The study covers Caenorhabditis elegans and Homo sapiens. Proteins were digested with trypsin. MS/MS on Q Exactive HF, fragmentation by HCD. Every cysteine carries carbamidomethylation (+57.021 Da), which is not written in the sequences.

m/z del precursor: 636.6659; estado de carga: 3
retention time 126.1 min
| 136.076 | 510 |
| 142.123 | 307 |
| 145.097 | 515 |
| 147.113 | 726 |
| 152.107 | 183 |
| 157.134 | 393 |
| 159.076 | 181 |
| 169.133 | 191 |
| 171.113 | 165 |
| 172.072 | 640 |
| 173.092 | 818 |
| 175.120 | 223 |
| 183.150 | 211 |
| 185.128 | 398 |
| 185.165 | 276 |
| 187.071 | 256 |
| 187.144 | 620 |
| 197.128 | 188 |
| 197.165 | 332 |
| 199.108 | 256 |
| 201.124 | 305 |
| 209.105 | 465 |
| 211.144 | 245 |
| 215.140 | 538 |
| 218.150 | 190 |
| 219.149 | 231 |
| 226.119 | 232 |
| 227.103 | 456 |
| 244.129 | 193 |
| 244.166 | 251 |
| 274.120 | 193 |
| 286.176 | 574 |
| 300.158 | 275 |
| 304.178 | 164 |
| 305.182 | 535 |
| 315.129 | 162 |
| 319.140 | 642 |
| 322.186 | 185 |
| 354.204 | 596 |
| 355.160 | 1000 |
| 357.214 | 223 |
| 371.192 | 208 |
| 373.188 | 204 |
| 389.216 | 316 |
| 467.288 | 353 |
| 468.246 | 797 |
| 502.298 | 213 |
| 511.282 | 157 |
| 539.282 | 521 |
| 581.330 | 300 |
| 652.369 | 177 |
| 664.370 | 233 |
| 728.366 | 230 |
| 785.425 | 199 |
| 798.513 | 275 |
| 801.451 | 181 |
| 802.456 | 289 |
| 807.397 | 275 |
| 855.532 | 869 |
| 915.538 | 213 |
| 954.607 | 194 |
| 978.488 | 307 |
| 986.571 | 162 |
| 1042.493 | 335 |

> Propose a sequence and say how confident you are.
LTPEQLAIGEQM[+15.9949]IYSAK
Confidence: 99%
Competing matches: none in contention

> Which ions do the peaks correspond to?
[(147.113, "y1"), (218.150, "y2"), (305.182, "y3"), (468.246, "y4"), (581.330, "y5"), (728.366, "y6"), (1042.493, "y9"), (215.140, "b2"), (201.124, "y2-NH3"), (978.488, "y9-CH4SO"), (197.128, "b2-H2O"), (664.370, "b6-H2O"), (187.144, "a2"), (300.158, "internal IGE"), (315.129, "internal GEQ"), (355.160, "internal PEQ"), (371.192, "internal EQL"), (539.282, "internal PEQLA"), (652.369, "internal PEQLAI"), (136.076, "imm. Y")]